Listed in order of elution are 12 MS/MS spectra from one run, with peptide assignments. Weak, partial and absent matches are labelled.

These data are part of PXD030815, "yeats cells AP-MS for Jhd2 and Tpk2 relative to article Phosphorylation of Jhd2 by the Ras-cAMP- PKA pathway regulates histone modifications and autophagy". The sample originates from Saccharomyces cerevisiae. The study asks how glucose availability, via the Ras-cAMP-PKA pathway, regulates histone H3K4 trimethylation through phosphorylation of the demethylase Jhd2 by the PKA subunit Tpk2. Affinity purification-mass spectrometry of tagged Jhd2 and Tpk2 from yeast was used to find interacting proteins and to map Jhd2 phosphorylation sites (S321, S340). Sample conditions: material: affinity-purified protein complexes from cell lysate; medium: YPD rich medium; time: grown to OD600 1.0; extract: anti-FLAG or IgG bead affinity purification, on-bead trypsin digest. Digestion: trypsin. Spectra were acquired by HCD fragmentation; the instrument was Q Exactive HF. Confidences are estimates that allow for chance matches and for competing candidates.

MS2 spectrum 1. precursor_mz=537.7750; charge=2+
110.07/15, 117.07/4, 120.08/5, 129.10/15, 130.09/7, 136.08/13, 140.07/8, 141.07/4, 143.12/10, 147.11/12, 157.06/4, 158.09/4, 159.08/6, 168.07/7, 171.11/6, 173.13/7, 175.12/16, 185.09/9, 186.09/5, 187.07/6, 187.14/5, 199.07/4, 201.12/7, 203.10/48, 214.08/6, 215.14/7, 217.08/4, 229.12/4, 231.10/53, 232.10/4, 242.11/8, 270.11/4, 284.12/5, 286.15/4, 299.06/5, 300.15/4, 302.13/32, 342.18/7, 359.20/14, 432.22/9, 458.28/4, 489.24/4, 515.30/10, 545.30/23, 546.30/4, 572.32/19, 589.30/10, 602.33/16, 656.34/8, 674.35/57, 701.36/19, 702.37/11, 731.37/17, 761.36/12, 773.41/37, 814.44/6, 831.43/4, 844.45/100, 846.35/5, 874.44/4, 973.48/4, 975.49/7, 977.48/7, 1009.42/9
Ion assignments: 175.12 -> y1 +R, 432.22 -> y3 +EQ, 545.30 -> y4 +I, 674.35 -> y5 +E, 773.41 -> y6 +V, 844.45 -> y7 +A, 231.10 -> b2 +TE, 302.13 -> b3 +A, 158.09 -> y1-NH3, 286.15 -> y2-NH3, 656.34 -> y5-H2O, 284.12 -> b3-H2O, 203.10 -> a2, 143.12 -> int. AV-CO, 171.11 -> int. AV, 201.12 -> int. VE-CO, 229.12 -> int. VE, 300.15 -> int. EAV
Best hit: TEAVEIEQR
Chance of being right: 99%
Other contenders: none in contention
Precursor mass error: +0.1 ppm

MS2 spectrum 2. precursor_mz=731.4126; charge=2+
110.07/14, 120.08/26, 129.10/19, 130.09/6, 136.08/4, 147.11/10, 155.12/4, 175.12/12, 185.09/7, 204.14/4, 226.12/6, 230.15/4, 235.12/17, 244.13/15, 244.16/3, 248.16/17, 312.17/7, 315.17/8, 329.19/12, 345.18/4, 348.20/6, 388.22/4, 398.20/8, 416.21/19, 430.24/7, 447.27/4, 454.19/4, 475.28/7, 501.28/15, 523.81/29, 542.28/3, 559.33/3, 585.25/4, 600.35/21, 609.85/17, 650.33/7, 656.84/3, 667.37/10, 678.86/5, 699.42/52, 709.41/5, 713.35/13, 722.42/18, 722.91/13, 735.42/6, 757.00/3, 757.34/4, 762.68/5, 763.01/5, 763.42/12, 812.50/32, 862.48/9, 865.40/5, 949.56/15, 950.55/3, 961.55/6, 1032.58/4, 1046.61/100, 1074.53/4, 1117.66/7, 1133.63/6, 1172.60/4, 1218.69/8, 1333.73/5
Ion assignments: 175.12 -> y1 +R, 329.19 -> y3 +PG, 430.24 -> y4 +T, 501.28 -> y5 +A, 600.35 -> y6 +V, 699.42 -> y7 +V, 812.50 -> y8 +I, 949.56 -> y9 +H, 475.28 -> y9++, 1046.61 -> y10 +P, 523.81 -> y10++, 1117.66 -> y11 +A, 559.33 -> y11++, 1218.69 -> y12 +T, 609.85 -> y12++, 1333.73 -> y13 +D, 667.37 -> y13++, 244.13 -> b2 +KD, 345.18 -> b3 +T, 416.21 -> b4 +A, 650.33 -> b6 +PH, 763.42 -> b7 +I, 862.48 -> b8 +V, 961.55 -> b9 +V, 1032.58 -> b10 +A, 1133.63 -> b11 +T, 312.17 -> y3-NH3, 226.12 -> b2-H2O, 398.20 -> b4-H2O, 388.22 -> a4, 735.42 -> a7, 722.42 -> precursor-H2O++, 722.91 -> precursor-NH3++, 235.12 -> int. PH, 348.20 -> int. PHI, 447.27 -> int. PHIV, 110.07 -> imm H
Best hit: KDTAPHIVVATPGR
Chance of being right: 99%
Other contenders: none in contention
Precursor mass error: +0.5 ppm

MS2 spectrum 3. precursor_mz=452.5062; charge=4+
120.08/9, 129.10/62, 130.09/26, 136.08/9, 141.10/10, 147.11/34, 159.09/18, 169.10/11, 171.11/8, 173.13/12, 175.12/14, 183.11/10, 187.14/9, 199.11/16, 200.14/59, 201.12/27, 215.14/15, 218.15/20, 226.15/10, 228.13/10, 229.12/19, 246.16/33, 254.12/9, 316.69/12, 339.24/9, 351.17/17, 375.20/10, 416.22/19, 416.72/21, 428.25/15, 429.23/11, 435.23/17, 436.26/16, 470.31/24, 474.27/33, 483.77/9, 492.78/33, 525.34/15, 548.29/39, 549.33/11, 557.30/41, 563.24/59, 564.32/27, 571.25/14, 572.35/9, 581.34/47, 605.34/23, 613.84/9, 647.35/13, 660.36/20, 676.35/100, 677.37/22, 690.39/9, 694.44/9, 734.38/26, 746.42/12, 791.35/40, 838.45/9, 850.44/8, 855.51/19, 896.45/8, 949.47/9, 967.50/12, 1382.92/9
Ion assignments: 147.11 -> y1 +K, 218.15 -> y2 +A, 525.34 -> y5 +PPL, 855.51 -> y8 +SSR, 428.25 -> y8++, 492.78 -> y9++ +E, 557.30 -> y10++ +E, 613.84 -> y11++ +L, 226.15 -> b2 +KP, 339.24 -> b3 +L, 581.34 -> b5 +NQ, 129.10 -> y1-H2O, 130.09 -> y1-NH3, 200.14 -> y2-H2O, 201.12 -> y2-NH3, 483.77 -> y9-H2O++, 548.29 -> y10-H2O++, 436.26 -> b4-NH3, 564.32 -> b5-NH3
Best hit: KPLNQLEESSRPPLAK
Chance of being right: 99%
Other contenders: none in contention
Precursor mass error: -2.3 ppm

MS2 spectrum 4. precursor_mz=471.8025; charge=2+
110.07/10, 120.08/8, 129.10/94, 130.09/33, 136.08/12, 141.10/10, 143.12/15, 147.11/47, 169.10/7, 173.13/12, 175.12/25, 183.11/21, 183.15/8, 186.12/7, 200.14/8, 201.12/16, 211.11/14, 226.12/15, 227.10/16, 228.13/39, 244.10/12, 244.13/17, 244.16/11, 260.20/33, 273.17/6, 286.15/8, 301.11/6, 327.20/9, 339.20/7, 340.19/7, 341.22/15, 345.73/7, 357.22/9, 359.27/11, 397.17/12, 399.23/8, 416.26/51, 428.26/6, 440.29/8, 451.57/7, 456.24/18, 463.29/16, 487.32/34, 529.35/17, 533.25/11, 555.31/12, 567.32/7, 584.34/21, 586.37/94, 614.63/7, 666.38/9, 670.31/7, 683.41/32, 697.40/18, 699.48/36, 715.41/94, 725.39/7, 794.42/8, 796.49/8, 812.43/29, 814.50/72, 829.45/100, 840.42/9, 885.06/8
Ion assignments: 147.11 -> y1 +K, 260.20 -> y2 +L, 359.27 -> y3 +V, 487.32 -> y5 +GA, 244.16 -> y5++, 699.48 -> y7 +IV, 814.50 -> y8 +D, 244.13 -> b2 +KD, 357.22 -> b3 +I, 584.34 -> b6 +VGA, 683.41 -> b7 +V, 796.49 -> b8 +L, 129.10 -> y1-H2O, 130.09 -> y1-NH3, 226.12 -> b2-H2O, 227.10 -> b2-NH3, 339.20 -> b3-H2O, 340.19 -> b3-NH3, 567.32 -> b6-NH3, 666.38 -> b7-NH3, 463.29 -> precursor-NH3++, 228.13 -> int. VGA, 327.20 -> int. VGAV, 341.22 -> int. IVGA
Best hit: KDIVGAVLK
Chance of being right: 99%
Other contenders: none in contention
Precursor mass error: -0.6 ppm

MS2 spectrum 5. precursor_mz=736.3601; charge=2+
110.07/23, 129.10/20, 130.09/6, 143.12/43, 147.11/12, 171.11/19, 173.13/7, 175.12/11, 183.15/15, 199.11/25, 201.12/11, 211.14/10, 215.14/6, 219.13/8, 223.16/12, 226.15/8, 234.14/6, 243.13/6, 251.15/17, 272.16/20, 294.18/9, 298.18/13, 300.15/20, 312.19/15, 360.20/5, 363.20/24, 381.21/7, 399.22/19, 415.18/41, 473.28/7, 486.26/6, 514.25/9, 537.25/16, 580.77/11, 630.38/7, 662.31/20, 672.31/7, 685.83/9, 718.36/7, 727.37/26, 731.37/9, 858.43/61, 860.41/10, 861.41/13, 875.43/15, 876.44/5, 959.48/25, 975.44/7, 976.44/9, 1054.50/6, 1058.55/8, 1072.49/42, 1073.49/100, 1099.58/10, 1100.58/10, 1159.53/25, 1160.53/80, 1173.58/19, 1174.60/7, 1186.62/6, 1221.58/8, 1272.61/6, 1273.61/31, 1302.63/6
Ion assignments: 147.11 -> y1 +K, 234.14 -> y2 +S, 1221.58 -> y11, 251.15 -> b2 +HL, 129.10 -> y1-H2O, 130.09 -> y1-NH3, 976.44 -> y9-H2O, 223.16 -> a2, 727.37 -> precursor-H2O++, 110.07 -> imm H
Best hit: HLLNMSQDDLASK
Chance of being right: 40%
Other contenders: another sequence or form, 60%

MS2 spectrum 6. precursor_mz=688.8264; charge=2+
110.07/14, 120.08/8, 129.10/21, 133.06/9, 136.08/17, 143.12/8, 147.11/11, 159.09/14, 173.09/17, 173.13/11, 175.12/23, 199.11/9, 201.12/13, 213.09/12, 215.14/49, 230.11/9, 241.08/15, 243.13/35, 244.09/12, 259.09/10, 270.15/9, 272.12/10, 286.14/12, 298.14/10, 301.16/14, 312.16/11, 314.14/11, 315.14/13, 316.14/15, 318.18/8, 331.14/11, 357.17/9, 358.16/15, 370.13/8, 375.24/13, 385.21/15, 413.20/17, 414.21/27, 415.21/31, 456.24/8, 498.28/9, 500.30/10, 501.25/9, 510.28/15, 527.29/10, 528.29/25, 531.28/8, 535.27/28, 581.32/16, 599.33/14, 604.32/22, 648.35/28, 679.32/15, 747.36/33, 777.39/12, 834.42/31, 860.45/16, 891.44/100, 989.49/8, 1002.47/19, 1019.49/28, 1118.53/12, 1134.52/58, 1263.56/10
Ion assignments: 175.12 -> y1 +R, 375.24 -> y3 +SL, 535.27 -> y4 +C(cam), 648.35 -> y5 +L, 777.39 -> y6 +E, 834.42 -> y7 +G, 891.44 -> y8 +G, 1019.49 -> y9 +Q, 1134.52 -> y10 +D, 1263.56 -> y11 +E, 243.13 -> b2 +LE, 358.16 -> b3 +D, 1002.47 -> y9-NH3, 501.25 -> y9-H2O++, 215.14 -> a2, 173.13 -> int. SL-CO, 201.12 -> int. SL, 244.09 -> int. DQ, 357.17 -> int. GGEL
Best hit: LEDQGGELC(cam)SLR
Chance of being right: 99%
Other contenders: none in contention
Precursor mass error: -1.4 ppm

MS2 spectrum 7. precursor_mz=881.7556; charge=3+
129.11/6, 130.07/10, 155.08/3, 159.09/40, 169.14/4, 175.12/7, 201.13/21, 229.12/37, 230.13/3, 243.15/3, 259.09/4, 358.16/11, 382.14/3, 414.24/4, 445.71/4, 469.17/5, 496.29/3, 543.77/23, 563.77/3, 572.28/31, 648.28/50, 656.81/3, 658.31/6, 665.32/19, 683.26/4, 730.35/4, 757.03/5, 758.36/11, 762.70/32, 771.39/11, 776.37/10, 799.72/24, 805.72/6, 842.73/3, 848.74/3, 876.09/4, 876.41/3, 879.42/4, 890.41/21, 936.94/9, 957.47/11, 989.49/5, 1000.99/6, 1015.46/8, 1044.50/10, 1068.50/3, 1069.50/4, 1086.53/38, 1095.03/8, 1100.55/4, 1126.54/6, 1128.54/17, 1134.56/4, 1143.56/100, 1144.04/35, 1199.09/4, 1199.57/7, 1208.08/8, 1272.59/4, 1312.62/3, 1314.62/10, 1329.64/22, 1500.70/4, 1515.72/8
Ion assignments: 648.28 -> y5, 776.37 -> y6 +K, 890.41 -> y7 +N, 445.71 -> y7++, 989.49 -> y8 +V, 1086.53 -> y9 +P, 543.77 -> y9++, 1143.56 -> y10 +G, 572.28 -> y10++, 1329.64 -> y11 +W, 665.32 -> y11++, 1515.72 -> y12 +W, 758.36 -> y12++, 879.42 -> y14++ +EI, 936.94 -> y15++ +D, 1000.99 -> y16++ +K, 1044.50 -> y17++ +S, 1095.03 -> y18++ +T, 762.70 -> y19+++ +P, 1208.08 -> y20++ +E, 805.72 -> y20+++, 1272.59 -> y21++ +E, 848.74 -> y21+++, 229.12 -> b2 +VE, 358.16 -> b3 +E, 771.39 -> b7, 1015.46 -> b9 +DE, 1128.54 -> b10 +I, 1314.62 -> b11 +W, 1500.70 -> b12 +W, 1069.50 -> y9-NH3, 1126.54 -> y10-NH3, 563.77 -> y10-NH3++, 1312.62 -> y11-NH3, 656.81 -> y11-NH3++, 1134.56 -> y19-H2O++, 1100.55 -> a10, 243.15 -> int. NK, 259.09 -> int. EE, 414.24 -> int. PTSK, 658.31 -> int. PTSKDE
Best hit: VEEPTSKDEIWWGPVNKPC(cam)SER
Chance of being right: 99%
Other contenders: none in contention
Precursor mass error: +0.6 ppm

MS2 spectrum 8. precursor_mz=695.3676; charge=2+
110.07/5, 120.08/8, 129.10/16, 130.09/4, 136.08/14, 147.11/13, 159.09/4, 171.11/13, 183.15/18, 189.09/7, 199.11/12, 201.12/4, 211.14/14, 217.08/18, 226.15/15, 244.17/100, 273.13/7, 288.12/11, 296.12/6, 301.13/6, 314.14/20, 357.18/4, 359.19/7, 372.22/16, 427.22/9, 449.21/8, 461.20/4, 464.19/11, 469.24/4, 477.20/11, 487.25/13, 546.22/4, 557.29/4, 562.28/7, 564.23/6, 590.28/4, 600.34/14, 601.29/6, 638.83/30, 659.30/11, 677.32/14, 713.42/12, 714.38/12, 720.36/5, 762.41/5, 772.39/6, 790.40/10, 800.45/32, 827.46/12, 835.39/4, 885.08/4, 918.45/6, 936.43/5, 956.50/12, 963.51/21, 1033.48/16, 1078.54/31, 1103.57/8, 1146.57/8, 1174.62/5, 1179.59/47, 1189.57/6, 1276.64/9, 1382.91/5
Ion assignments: 147.11 -> y1 +K, 244.17 -> y2 +P, 359.19 -> y3 +D, 487.25 -> y4 +Q, 600.34 -> y5 +I, 713.42 -> y6 +L, 800.45 -> y7 +S, 963.51 -> y8 +Y, 1078.54 -> y9 +D, 1179.59 -> y10 +T, 1276.64 -> y11 +P, 638.83 -> y11++, 211.14 -> b2 +LP, 427.22 -> b4 +TD, 590.28 -> b5 +Y, 677.32 -> b6 +S, 790.40 -> b7 +L, 1146.57 -> b10 +IQD, 129.10 -> y1-H2O, 130.09 -> y1-NH3, 226.15 -> y2-H2O, 469.24 -> y4-H2O, 659.30 -> b6-H2O, 772.39 -> b7-H2O, 183.15 -> a2, 171.11 -> int. PT-CO, 189.09 -> int. TD-CO, 199.11 -> int. PT, 201.12 -> int. SL, 217.08 -> int. TD, 296.12 -> int. PTD-H2O, 314.14 -> int. PTD, 357.18 -> int. IQD, 477.20 -> int. PTDY, 564.23 -> int. PTDYS, 136.08 -> imm Y
Best hit: LPTDYSLIQDPK
Chance of being right: 99%
Other contenders: none in contention
Precursor mass error: +1.4 ppm

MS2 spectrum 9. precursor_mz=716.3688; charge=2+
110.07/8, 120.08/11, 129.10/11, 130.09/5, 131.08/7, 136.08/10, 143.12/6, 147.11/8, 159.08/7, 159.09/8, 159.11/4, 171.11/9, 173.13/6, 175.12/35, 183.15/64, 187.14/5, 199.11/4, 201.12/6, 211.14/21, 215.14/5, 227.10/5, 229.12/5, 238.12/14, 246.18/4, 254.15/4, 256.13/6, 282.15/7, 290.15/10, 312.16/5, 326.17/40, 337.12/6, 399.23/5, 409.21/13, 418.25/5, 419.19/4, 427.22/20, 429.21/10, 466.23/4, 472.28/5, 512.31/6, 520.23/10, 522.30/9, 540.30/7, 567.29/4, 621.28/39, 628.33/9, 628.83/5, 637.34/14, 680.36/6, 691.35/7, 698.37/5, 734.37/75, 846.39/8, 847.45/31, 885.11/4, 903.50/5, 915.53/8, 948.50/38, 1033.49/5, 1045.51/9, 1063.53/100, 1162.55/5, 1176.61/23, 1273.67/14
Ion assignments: 175.12 -> y1 +R, 290.15 -> y2 +D, 419.19 -> y3 +E, 520.23 -> y4 +T, 621.28 -> y5 +T, 734.37 -> y6 +I, 847.45 -> y7 +I, 948.50 -> y8 +T, 1063.53 -> y9 +D, 1176.61 -> y10 +I, 1273.67 -> y11 +P, 637.34 -> y11++, 159.08 -> b2 +GT, 256.13 -> b3 +P, 698.37 -> b7, 1045.51 -> y9-H2O, 628.33 -> y11-H2O++, 628.83 -> y11-NH3++, 238.12 -> b3-H2O, 466.23 -> b5-H2O, 680.36 -> b7-H2O, 131.08 -> a2, 171.11 -> int. TP-CO, 183.15 -> int. PI-CO, 187.14 -> int. TI-CO, 199.11 -> int. TP, 201.12 -> int. ID-CO, 211.14 -> int. PI, 215.14 -> int. TI, 229.12 -> int. ID, 326.17 -> int. PID, 427.22 -> int. TPID, 540.30 -> int. PIDTI
Best hit: GTPIDTIITTEDR
Chance of being right: 99%
Other contenders: none in contention
Precursor mass error: -1.6 ppm

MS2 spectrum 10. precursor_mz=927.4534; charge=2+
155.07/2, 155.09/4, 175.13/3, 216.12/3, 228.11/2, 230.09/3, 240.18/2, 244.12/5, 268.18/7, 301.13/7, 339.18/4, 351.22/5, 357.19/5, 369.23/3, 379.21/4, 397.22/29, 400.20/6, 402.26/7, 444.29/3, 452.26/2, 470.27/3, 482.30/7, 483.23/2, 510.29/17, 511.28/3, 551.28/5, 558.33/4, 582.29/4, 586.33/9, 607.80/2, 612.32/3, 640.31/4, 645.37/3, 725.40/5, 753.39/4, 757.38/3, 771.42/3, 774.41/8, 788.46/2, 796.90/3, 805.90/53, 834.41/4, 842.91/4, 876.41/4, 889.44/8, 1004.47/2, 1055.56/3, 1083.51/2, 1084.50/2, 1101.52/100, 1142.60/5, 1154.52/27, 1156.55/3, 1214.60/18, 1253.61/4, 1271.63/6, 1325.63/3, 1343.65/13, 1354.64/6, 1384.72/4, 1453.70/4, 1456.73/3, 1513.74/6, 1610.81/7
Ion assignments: 645.37 -> y5, 774.41 -> y6 +E, 889.44 -> y7 +D, 1004.47 -> y8 +D, 1101.52 -> y9 +P, 1214.60 -> y10 +I, 607.80 -> y10++, 1343.65 -> y11 +E, 1456.73 -> y12 +L, 1513.74 -> y13 +G, 757.38 -> y13++, 1610.81 -> y14 +P, 805.90 -> y14++, 640.31 -> b6, 753.39 -> b7 +I, 1083.51 -> y9-H2O, 1084.50 -> y9-NH3, 1325.63 -> y11-H2O, 796.90 -> y14-H2O++, 612.32 -> a6, 725.40 -> a7, 510.29 -> int. PGLEI
Best hit: GWPGLEIPDDEKDQVR
Chance of being right: 99%
Other contenders: none in contention
Precursor mass error: -1.8 ppm

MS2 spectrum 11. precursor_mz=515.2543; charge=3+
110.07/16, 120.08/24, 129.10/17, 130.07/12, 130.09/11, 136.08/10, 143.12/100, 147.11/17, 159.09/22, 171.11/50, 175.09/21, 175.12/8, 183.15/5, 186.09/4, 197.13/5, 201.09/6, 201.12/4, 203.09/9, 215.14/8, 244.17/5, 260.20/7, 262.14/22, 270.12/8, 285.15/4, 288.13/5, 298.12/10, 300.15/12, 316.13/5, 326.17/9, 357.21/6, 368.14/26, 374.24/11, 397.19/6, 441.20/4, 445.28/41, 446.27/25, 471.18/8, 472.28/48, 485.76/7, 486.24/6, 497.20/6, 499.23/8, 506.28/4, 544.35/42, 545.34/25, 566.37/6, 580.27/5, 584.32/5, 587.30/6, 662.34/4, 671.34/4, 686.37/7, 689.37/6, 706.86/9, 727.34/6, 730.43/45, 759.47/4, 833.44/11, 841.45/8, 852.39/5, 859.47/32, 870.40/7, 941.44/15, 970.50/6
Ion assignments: 147.11 -> y1 +K, 262.14 -> y2 +D, 472.28 -> y4 +PL, 587.30 -> y5 +D, 686.37 -> y6 +V, 833.44 -> y7 +F, 970.50 -> y8 +H, 485.76 -> y8++, 671.34 -> y11++ +EIE, 706.86 -> y12++ +A, 203.09 -> b2 +MA, 129.10 -> y1-H2O, 130.09 -> y1-NH3, 285.15 -> y5-H2O++, 662.34 -> y11-H2O++, 175.09 -> a2, 326.17 -> int. DPL, 499.23 -> int. HFVD, 110.07 -> imm H, 120.08 -> imm F
Best hit: MAEIEHFVDPLDK
Chance of being right: 99%
Other contenders: none in contention
Precursor mass error: +1.4 ppm

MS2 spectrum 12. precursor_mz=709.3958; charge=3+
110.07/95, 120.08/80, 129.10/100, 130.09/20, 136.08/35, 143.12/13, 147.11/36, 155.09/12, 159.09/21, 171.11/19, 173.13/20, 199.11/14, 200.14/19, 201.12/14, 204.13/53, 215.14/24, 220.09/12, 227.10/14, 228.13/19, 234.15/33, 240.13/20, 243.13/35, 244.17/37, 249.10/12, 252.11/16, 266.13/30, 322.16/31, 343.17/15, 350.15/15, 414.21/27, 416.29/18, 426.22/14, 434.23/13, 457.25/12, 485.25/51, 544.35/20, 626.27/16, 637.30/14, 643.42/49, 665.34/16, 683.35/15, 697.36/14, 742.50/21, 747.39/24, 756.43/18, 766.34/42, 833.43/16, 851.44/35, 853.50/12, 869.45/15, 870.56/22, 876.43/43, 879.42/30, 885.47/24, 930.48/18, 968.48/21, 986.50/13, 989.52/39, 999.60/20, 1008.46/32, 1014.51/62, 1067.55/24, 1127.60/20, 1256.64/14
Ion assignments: 147.11 -> y1 +K, 204.13 -> y2 +G, 416.29 -> y4 +LV, 544.35 -> y5 +Q, 643.42 -> y6 +V, 756.43 -> b7, 885.47 -> b8 +E, 1014.51 -> b9 +E, 1127.60 -> b10 +L, 1256.64 -> b11 +E, 129.10 -> y1-H2O, 130.09 -> y1-NH3, 240.13 -> b2-H2O, 234.15 -> b4-NH3++
Best hit: KEILSNAEELEQVVQLVGK
Chance of being right: 99%
Other contenders: none in contention
Precursor mass error: +1.2 ppm